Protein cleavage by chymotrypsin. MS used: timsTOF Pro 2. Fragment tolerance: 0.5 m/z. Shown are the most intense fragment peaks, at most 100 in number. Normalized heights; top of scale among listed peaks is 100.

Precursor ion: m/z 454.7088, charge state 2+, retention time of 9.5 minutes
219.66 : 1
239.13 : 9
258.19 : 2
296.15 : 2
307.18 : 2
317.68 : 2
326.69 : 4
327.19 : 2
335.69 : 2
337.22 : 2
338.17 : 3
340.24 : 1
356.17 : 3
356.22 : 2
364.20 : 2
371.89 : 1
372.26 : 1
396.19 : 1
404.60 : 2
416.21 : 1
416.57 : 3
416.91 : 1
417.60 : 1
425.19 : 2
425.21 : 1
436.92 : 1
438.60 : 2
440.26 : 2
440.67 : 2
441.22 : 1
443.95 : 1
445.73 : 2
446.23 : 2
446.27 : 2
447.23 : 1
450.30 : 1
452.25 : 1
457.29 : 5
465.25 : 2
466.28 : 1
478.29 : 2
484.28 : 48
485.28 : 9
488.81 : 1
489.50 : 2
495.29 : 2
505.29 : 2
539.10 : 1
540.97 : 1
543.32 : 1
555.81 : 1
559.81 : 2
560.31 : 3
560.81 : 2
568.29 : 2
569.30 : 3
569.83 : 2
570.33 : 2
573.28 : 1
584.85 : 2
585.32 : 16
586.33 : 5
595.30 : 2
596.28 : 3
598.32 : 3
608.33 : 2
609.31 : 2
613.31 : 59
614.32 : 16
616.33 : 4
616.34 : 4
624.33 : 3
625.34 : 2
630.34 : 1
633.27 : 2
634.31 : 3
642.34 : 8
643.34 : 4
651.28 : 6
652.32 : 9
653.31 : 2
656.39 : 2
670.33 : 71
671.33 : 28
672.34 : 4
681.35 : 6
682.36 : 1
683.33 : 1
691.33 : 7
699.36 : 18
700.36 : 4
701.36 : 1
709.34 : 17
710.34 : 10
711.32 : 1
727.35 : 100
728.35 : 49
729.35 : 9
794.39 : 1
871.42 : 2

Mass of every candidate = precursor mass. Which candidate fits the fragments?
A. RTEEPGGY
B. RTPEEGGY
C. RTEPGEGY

(B)
The counts of b and y ions that match are 10 for A, 12 for B and 10 for C.

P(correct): 0.99
Fragment ions: 239.13 -> y2 | 296.15 -> y3 | 425.19 -> y4 | 651.28 -> y6 | 484.28 -> b4 | 613.31 -> b5 | 670.33 -> b6 | 727.35 -> b7 | 338.17 -> b3-NH3 | 596.28 -> b5-NH3 | 652.32 -> b6-H2O | 709.34 -> b7-H2O | 327.19 -> a3 | 585.32 -> a5 | 642.34 -> a6 | 699.36 -> a7 | 485.28 -> b4 isotope | 614.32 -> b5 isotope | 671.33 -> b6 isotope | 728.35 -> b7 isotope